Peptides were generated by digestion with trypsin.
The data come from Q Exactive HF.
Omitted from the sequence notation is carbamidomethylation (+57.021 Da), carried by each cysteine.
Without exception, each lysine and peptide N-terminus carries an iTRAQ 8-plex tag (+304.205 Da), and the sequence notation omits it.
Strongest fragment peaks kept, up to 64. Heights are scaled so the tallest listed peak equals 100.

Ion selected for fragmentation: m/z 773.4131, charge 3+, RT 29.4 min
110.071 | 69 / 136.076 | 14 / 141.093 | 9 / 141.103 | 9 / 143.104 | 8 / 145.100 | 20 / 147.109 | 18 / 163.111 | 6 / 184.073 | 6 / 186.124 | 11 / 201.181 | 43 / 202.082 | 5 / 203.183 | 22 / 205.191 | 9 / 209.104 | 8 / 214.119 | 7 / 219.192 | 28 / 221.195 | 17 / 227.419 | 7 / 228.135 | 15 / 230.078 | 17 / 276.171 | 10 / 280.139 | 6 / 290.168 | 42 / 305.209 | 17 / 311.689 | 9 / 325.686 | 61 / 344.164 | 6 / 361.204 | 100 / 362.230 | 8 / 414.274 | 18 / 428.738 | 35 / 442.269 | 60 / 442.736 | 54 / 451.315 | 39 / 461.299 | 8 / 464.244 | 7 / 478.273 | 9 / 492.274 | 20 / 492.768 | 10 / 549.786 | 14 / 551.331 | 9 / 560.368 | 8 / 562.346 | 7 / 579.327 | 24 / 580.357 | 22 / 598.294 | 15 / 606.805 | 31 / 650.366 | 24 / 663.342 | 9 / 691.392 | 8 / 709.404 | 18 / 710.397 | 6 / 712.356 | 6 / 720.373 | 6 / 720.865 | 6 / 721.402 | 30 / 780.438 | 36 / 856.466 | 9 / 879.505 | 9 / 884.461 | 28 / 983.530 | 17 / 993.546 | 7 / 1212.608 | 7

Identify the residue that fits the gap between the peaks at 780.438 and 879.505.
The gap is 99.067, which matches valine (V), residue mass 99.068.

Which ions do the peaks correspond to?
y1 = 451.32; y2 = 580.36; y3 = 709.40; y4 = 780.44; y5 = 879.51; y6 = 993.55; b1 = 442.27; b2 = 579.33; b2^2 = 290.17; b3 = 650.37; b3^2 = 325.69; b4 = 721.40; b4^2 = 361.20; b5 = 884.46; b5^2 = 442.74; b6 = 983.53; b6^2 = 492.27; b7^2 = 549.79; b8 = 1212.61; b8^2 = 606.81; b9^2 = 663.34; b10^2 = 720.37; y2-H2O = 562.35; y3-H2O = 691.39; b8-NH3^2 = 598.29; a1 = 414.27; a2 = 551.33; a5 = 856.47; int NV-CO = 186.12; int N(deam)N-CO = 202.08; int HA = 209.10; int NV = 214.12; int NL = 228.14; int N(deam)N = 230.08; int HAA = 280.14; imm. H = 110.07; imm. Y = 136.08; whole tag = 305.21

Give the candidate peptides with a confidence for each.
HHAAYVN(deam)NLNVAEEK, 0.90; else HHAAYVNN(deam)LNVAEEK, 0.10
The peaks do not settle the modification site.

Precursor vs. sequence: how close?
The calculated m/z is 773.4165, so the error is -4.4 ppm.

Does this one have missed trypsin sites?
Missed sites: 0.

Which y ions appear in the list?
y1, y2, y3, y4, y5 and y6.